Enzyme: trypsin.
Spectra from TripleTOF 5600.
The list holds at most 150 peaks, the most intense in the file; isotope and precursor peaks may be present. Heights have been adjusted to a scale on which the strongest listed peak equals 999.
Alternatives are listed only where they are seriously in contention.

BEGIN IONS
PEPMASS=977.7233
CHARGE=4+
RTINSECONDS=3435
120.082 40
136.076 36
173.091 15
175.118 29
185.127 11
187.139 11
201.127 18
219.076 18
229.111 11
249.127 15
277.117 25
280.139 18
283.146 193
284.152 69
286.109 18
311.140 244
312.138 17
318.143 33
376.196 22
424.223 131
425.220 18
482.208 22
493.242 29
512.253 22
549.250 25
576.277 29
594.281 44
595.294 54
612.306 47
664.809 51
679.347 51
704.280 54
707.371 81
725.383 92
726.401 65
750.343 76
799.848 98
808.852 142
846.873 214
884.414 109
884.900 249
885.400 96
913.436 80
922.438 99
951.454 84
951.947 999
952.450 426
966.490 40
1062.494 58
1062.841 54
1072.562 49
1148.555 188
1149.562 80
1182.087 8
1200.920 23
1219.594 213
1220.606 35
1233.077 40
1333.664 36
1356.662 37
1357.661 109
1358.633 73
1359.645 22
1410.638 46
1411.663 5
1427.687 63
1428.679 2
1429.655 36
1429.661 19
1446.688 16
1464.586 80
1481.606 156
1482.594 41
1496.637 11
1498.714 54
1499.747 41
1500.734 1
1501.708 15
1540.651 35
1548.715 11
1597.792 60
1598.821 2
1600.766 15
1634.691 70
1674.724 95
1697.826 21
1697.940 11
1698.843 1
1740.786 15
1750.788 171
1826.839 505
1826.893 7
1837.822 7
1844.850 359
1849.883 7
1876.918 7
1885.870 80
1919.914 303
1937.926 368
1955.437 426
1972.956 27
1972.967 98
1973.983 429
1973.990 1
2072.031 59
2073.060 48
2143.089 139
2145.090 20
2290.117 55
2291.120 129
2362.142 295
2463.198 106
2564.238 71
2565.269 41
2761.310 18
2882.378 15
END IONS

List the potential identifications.
FYLSTISDTDTTTTAM[+15.9949]AVFEVVAAHAPNEEYIVER
Reliability: high

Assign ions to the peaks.
b2 = 311.140, y10 = 1219.594, a2 = 283.146, y9 = 1148.555, y19 = 2143.089, b3 = 424.223, y20 13C = 2291.120, b23-H2O = 2463.198, y25+++ = 922.438, y17 = 1972.967, b6 = 725.383, b6-H2O = 707.371, y9 13C = 1149.562, a2 13C = 284.152, y12 = 1427.687, y14 = 1597.792, y18 = 2072.031, y20 = 2290.117, y13 = 1498.714, b5 = 612.306, y12-NH3 = 1410.638, b5-H2O = 594.281, imm F = 120.082, y11 = 1356.662, imm Y = 136.076, y10 13C = 1220.606, y1 = 175.118, b4-H2O = 493.242, int(AAH) = 280.139, b13 = 1446.688, b15-H2O = 1600.766, y28++ = 1548.715, y12 13C = 1428.679